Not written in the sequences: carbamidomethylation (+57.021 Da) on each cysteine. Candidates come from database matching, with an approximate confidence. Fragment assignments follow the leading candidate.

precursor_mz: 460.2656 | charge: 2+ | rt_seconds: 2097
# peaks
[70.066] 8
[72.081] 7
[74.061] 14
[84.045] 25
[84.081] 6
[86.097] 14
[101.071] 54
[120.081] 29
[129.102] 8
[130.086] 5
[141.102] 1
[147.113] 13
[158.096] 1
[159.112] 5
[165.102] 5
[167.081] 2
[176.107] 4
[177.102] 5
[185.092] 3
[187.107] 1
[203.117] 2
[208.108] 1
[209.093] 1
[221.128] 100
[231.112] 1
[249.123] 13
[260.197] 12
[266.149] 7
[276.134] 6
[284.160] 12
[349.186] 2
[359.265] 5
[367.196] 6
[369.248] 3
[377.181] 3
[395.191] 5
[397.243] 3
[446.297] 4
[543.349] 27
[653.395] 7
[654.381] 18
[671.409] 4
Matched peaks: 147.113: y(1) +K | 260.197: y(2) +L | 359.265: y(3) +V | 446.297: y(4) +S | 543.349: y(5) +P | 671.409: y(6) +Q | 249.123: b(2) +TF | 377.181: b(3) +Q | 129.102: y(1)-18 | 130.086: y(1)-17 | 653.395: y(6)-18 | 654.381: y(6)-17 | 231.112: b(2)-18 | 74.061: a(1) | 221.128: a(2) | 349.186: a(3) | 159.112: internal SV-28 | 167.081: internal PS-18 | 185.092: internal PS | 187.107: internal SV | 266.149: internal PSV-18 | 276.134: internal FQ | 284.160: internal PSV | 397.243: internal PSVL | 70.066: immonium P | 72.081: immonium V | 84.045: immonium Q-17 | 84.081: immonium K-17 | 86.097: immonium L/I | 101.071: immonium Q | 120.081: immonium F
Potential peptides:
1. TFQPSVLK [near certain, 99%]
Modifications: none | Elemental formula: C43H70N10O12 | Error: -0.9 ppm | Share of listed intensity explained: 92% | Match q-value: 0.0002 | Protein: Large ribosomal subunit protein bL34 (rpmH, P0A7P7) | Species: Escherichia coli | Precursor neutral mass: 918.517 Da | Residues the ladder does not order: T1-F2

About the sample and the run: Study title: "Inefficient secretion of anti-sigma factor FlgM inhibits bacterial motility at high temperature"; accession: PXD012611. Sample: Escherichia coli. The sample: run type: fraction series; material: cells; pool: peptides of all growth temperatures (37°C and 42°C); extract: high pH reversed-phase peptide fraction. Proteins were proteolysed with trypsin. Spectrometer: Q Exactive.